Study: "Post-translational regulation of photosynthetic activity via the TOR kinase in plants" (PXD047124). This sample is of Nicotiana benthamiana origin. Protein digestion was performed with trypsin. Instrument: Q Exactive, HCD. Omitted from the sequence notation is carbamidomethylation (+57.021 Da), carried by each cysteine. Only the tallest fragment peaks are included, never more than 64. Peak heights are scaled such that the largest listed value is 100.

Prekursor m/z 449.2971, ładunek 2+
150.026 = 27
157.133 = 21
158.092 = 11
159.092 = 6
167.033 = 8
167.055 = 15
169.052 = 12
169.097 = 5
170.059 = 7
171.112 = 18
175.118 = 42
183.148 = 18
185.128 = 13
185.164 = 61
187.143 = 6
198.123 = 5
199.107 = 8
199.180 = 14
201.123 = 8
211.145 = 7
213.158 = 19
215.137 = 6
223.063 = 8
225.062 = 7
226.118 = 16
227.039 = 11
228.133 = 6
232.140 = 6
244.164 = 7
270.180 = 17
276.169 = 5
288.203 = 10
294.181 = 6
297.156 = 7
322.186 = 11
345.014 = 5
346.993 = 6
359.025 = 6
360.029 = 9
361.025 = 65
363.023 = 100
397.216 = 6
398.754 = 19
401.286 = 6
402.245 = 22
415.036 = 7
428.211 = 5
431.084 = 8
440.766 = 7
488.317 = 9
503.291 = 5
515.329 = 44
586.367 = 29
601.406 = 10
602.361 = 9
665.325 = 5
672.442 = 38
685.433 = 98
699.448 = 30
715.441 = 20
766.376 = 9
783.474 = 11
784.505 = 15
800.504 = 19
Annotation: y(1) at 175.118; y(2) at 232.140; y(4) at 402.245; y(5) at 515.329; y(7) at 685.433; y(8) at 784.505; b(2) at 213.158; b(3) at 270.180; y(1)-NH3 at 158.092; a(2) at 185.164; internal GLG at 228.133
First choice: LVGIIGLGR (prob. 0.99)
Calculated monoisotopic mass: 896.5807 Da | Matched intensity: 32% | Bond coverage: 7 of 8 | Residues whose order the peaks leave open: G6-L7